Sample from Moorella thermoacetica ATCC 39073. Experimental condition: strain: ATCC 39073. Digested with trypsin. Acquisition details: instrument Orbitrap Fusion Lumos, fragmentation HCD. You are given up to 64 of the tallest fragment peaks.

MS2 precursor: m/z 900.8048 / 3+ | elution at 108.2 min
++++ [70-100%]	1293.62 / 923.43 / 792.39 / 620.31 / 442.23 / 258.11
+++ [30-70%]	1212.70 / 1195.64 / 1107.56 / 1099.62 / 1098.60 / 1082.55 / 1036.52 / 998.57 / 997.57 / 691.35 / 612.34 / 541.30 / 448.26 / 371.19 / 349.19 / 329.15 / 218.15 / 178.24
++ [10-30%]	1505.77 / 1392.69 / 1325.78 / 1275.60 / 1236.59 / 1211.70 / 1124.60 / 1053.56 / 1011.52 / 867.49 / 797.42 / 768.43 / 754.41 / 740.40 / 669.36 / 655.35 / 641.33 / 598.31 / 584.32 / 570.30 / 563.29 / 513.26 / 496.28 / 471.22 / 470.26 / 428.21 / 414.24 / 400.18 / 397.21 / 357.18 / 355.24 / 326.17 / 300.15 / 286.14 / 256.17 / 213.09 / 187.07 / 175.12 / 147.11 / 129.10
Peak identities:
  147.11 y1 +K
  218.15 y2 +A
  349.19 y3 +M
  448.26 y4 +V
  563.29 y5 +D
  620.31 y6 +G
  691.35 y7 +A
  792.39 y8 +T
  923.43 y9 +M
  1036.52 y10 +L
  1107.56 y11 +A
  1236.59 y12 +E
  1293.62 y13 +G
  1392.69 y14 +V
  1505.77 y15 +L
  187.07 b2 +AD
  258.11 b3 +A
  329.15 b4 +A
  442.23 b5 +L
  541.30 b6 +V
  612.34 b7 +A
  669.36 b8 +G
  740.40 b9 +A
  797.42 b10 +G
  1011.52 b12 +VD
  1082.55 b13 +A
  1195.64 b14 +I
  129.10 y1-H2O
  1275.60 y13-H2O
  256.17 AAL internal
  286.14 VDA internal
  300.15 DAI internal
  355.24 AALV internal
  357.18 VGEA internal
  371.19 DAAL internal
Proposed sequence: ADAALVAGAGVDAILVGEALMTAGDVMAK
How sure: almost certain
Competing matches: none in contention
Mods: none
Chemical formula: C116H198N30O39S2
Precursor mass error: +1.9 ppm
Share of listed intensity explained: 65%
Bond coverage: 26 of 28
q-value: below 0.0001
Protein: Indole-3-glycerol phosphate synthase (trpC, Q2RIT7)
Species: Moorella thermoacetica
Observed mass: 2699.393 Da
Stretches of unproven order: A1-D2, V11-D12